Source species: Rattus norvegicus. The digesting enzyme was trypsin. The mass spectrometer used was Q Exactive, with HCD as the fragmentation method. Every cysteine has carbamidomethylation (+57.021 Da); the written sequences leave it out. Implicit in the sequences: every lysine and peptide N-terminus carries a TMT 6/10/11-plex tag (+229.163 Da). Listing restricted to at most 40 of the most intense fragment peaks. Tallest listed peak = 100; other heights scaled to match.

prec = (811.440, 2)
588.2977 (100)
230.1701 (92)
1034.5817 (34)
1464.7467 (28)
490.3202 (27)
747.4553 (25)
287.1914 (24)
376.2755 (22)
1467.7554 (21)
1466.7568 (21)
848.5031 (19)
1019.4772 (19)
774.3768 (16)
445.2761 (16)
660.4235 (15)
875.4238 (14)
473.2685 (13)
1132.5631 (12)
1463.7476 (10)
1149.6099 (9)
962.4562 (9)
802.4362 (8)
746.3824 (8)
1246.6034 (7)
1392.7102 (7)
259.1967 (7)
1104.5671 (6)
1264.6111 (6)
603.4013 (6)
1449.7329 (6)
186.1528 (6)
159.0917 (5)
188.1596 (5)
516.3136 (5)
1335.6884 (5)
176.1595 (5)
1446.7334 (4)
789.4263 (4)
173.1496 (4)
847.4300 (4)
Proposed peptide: GWDWTSGINK (very high)
Chemical formula: C69[13C]8H114N16[15N]2O20; Share of listed intensity explained: 80%; Bonds covered: 9 of 9; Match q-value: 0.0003; Precursor neutral mass: 1620.865 Da; Order not fixed by the main ion series: none
Annotation:
159.0917	immonium W
230.1701	intact tag
259.1967	a1
287.1914	b1
376.2755	y1
445.2761	a2
473.2685	b2
490.3202	y2
588.2977	b3
603.4013	y3
660.4235	y4
746.3824	a4
747.4553	y5
774.3768	b4
802.4362	precursor-H2O++
847.4300	a5
848.5031	y6
875.4238	b5
962.4562	b6
1019.4772	b7
1034.5817	y7
1104.5671	a8
1132.5631	b8
1149.6099	y8
1246.6034	b9
1335.6884	y9